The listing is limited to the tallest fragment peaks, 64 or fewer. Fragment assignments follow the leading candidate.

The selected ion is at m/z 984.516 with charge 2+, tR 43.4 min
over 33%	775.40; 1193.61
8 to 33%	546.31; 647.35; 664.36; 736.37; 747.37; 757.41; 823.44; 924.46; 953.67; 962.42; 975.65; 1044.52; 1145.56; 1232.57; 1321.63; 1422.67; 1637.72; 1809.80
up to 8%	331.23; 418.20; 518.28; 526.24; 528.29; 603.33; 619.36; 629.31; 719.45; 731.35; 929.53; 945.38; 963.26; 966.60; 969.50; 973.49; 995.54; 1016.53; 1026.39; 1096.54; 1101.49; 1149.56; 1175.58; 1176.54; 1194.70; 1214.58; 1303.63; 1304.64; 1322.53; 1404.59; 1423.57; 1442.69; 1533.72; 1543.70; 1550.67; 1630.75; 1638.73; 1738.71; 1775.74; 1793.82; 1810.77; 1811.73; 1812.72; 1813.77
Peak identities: 526.24: y(4); 736.37: y(6) +PL; 823.44: y(7) +S; 924.46: y(8) +T; 995.54: y(9) +A; 1096.54: y(10) +T; 1193.61: y(11) +P; 1321.63: y(12) +Q; 1422.67: y(13) +T; 1550.67: y(14) +Q; 1637.72: y(15) +S; 331.23: b(1) +(tmt)-T; 418.20: b(2) +S; 546.31: b(3) +Q; 647.35: b(4) +T; 775.40: b(5) +Q; 973.49: b(7) +PT; 1044.52: b(8) +A; 1145.56: b(9) +T; 1232.57: b(10) +S; 1442.69: b(12) +PL; 1543.70: b(13) +T; 1630.75: b(14) +S; 1793.82: b(15) +Y; 1175.58: y(11)-H2O; 1303.63: y(12)-H2O; 1304.64: y(12)-NH3; 1533.72: y(14)-NH3; 528.29: b(3)-H2O; 629.31: b(4)-H2O; 757.41: b(5)-H2O; 1214.58: b(10)-H2O; 518.28: a(3); 619.36: a(4); 747.37: a(5); 1016.53: a(8); 975.65: p-H2O++; 1194.70: y(11) isotope; 1322.53: y(12) isotope; 1423.57: y(13) isotope; 1638.73: y(15) isotope
Interpretation: (tmt)-TSQTQPTATSPLTSYR [high]
Calculated mass: 1967.0163 Da
Bond coverage: 14 of 15

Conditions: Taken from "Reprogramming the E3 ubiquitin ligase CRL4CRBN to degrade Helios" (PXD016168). Organism: Homo sapiens. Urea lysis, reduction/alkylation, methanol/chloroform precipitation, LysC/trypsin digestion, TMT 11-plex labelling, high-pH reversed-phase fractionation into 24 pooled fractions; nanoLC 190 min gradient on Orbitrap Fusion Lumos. Sample details: run type: fraction series; strain: Jurkat; material: cells; health: T-cell acute lymphoblastic leukemia cell line; time: 4 hours; tmt channels: vehicle (DMSO) x3, ALV1 1 µM, ALV2 1 µM; fraction: 1. The protease used was trypsin. Instrument = Orbitrap Fusion Lumos; fragmentation = CID. MS2 resolution: low (0.5 m/z tolerance).